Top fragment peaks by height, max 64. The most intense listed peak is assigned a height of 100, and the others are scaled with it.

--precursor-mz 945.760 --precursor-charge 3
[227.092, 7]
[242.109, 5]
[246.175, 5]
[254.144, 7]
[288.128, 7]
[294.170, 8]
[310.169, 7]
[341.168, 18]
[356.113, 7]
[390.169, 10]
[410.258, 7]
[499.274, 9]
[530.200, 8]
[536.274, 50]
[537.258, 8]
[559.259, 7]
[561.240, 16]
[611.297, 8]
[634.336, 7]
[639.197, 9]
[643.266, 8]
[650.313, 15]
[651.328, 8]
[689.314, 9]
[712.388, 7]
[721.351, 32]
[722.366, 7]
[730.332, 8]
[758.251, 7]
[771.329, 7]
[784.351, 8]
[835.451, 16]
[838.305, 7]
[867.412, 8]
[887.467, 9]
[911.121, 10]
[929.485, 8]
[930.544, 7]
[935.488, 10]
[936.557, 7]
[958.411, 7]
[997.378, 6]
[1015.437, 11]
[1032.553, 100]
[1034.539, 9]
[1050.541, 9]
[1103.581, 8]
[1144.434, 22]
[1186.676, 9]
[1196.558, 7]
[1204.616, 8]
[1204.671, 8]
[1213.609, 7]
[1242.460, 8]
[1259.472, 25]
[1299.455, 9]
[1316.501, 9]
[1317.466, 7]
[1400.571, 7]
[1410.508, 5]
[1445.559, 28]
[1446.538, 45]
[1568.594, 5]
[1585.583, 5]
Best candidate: KPEDWDDEEDGEWTAPTIANPEYK - 90%
PTMs: none | Calculated monoisotopic mass: 2834.2195 Da | Cleavages seen: 14 of 23 | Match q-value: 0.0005 | Source protein: Calreticulin (COLO4_04152, A0A1R3KV64) | Protein positions: 259-282 | Stretches of unproven order: K1-D6, D7-E8, T17-I18, P21-E22, Y23-K24
Peak annotations: 310.169 is y2 | 390.169 is int. PEY | 536.274 is y4 | 650.313 is y5 | 721.351 is y6 | 722.366 is y6 iso1 | 771.329 is b6 | 935.488 is y8 | 997.378 is b8-H2O | 1015.437 is b8 | 1032.553 is y9 | 1103.581 is y10 | 1144.434 is b9 | 1204.616 is y11 | 1242.460 is b10-NH3 | 1259.472 is b10 | 1299.455 is b11-NH3 | 1316.501 is b11 | 1445.559 is b12

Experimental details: Sample origin: Corchorus olitorius. The study builds a reference extracellular matrix (cell wall) proteome of jute seedlings, the stem-rot-susceptible cultivar O-4. The ECM fraction was purified by mechanical disruption and CaCl2 extraction, checked for purity against crude extract and supernatants on 1-D gels, and gel bands of the enriched fraction were identified by LC-MS/MS in three biological replicates. Sample conditions: strain: O-4; material: seedling. The digesting enzyme was trypsin. Measured on TripleTOF 6600.